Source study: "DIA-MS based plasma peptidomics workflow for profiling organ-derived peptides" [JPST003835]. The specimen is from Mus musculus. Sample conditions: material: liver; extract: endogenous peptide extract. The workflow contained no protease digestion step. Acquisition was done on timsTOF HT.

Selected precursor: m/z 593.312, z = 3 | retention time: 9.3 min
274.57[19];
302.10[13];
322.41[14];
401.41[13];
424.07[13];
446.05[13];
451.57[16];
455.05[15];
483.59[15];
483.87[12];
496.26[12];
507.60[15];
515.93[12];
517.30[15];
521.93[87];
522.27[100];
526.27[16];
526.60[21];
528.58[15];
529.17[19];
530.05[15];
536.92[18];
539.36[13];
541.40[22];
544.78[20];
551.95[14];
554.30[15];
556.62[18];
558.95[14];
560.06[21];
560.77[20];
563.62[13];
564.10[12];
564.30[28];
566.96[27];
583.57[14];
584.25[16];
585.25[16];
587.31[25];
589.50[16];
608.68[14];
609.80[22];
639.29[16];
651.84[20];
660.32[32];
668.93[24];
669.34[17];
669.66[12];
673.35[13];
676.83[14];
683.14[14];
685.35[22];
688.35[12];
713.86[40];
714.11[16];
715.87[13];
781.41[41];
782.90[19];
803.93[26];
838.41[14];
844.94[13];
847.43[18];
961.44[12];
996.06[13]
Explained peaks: 522.27 is y14^3 13C | 521.93 is y14^3 | 781.41 is b8 | 713.86 is y13^2 | 587.31 is precursor-H2O^3 | 685.35 is y12^2 | 651.84 is b12^2 | 639.29 is y5 | 676.83 is y12-NH3^2 | 844.94 is b15^2 | 496.26 is b5
Assignment: LTHGSVVSTRTYEKEA (confidence 85%); something else (confidence 15%)
Share of listed intensity explained: 31% | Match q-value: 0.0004 | Taxon: Mus musculus | Residues whose order the peaks leave open: L1-T2, V6-S8, T9-T11, E13-E15